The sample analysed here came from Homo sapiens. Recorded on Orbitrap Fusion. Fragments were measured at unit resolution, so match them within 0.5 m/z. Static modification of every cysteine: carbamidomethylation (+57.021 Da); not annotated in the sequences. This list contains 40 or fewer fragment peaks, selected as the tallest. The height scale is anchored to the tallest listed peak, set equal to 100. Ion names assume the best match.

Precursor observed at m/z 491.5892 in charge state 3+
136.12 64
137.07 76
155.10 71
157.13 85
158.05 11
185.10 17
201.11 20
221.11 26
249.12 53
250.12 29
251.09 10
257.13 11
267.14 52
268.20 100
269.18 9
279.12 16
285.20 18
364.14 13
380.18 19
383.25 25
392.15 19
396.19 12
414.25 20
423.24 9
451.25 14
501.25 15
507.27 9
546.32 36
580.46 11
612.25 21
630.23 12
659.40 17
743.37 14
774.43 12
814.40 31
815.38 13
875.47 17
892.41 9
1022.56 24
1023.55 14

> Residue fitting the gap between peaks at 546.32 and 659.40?
The gap is 113.08, which matches leucine or isoleucine (L/I), residue mass 113.08.

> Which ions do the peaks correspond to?
* 155.10 = y1
* 268.20 = y2
* 383.25 = y3
* 546.32 = y4
* 659.40 = y5
* 774.43 = y6
* 875.47 = y7
* 1022.56 = y8
* 580.46 = y9 2+
* 185.10 = b2
* 451.25 = b4
* 814.40 = b7
* 137.07 = y1-H2O
* 157.13 = a2
* 423.24 = a4
* 136.12 = immonium Y
* 815.38 = b7 M+1
* 1023.55 = y8 M+1

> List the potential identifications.
#1 ALEHFTDLYDIK[+8.0142] [0.99]

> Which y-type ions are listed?
y1, y2, y3, y4, y5, y6, y7, y8 and y9.